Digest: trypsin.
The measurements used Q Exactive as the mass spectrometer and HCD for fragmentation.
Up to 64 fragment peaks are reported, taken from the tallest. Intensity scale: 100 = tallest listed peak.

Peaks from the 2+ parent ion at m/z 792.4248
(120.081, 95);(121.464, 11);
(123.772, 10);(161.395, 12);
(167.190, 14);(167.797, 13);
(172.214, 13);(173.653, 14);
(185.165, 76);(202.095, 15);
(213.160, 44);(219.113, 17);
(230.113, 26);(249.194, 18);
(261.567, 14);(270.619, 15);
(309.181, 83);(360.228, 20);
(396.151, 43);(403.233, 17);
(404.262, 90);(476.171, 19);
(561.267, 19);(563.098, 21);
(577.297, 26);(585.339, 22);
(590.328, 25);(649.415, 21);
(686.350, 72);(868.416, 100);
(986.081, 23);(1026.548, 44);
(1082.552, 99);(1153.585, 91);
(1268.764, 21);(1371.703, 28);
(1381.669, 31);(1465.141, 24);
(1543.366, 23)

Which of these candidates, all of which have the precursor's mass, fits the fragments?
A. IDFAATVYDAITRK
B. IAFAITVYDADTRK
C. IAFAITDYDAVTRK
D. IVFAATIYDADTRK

D, sequence IVFAATIYDADTRK.

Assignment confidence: 99%
Fragment annotation: {"immonium F": 120.081, "a2": 185.165, "b2": 213.160, "FA internal": 219.113, "b3": 360.228, "y3": 404.262, "y10++": 577.297, "b6-H2O": 585.339, "y5": 590.328, "y12++": 686.350, "y7": 868.416, "y9": 1082.552, "y10": 1153.585, "y12": 1371.703}